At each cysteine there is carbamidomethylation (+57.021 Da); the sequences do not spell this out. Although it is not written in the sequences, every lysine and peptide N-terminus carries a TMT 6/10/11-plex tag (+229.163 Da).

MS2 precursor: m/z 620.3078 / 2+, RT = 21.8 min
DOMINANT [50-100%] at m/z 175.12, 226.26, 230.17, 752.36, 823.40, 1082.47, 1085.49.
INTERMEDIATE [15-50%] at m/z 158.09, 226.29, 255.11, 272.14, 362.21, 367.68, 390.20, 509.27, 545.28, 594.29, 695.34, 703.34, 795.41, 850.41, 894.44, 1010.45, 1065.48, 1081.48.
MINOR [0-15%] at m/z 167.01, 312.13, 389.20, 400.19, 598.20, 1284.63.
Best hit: CFGTGAAGNR
Chance of being right: 99%
Mods: only the fixed ones
Elemental formula: C48[13C]4H83N16[15N]O16S
Monoisotopic mass: 1238.6029 Da
Share of listed intensity explained: 58%
Protein match: DNA-dependent protein kinase catalytic subunit (PRKDC, P78527)
Protein positions: 1312-1321
Taxon: Homo sapiens
Stretches of unproven order: G8-N9
Assigned peaks: 175.12 = y1 +R; 545.28 = y6; 703.34 = y8 +GT; 850.41 = y9 +F; 390.20 = b1 +C; 594.29 = b3 +FG; 695.34 = b4 +T; 752.36 = b5 +G; 823.40 = b6 +A; 894.44 = b7 +A; 1065.48 = b9 +GN; 158.09 = y1-NH3; 272.14 = y2-NH3; 400.19 = y4-NH3; 362.21 = a1; 509.27 = a2; 230.17 = tag ion

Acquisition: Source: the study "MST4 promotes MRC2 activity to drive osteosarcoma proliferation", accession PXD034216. The sample under study is from Homo sapiens. Sample conditions: strain: SaOS-2; material: osteosarcoma cells; tmt mix: MST4 overexpression and empty vector control, three replicates each. Enzyme: trypsin. Data were collected with HCD fragmentation on Orbitrap Fusion.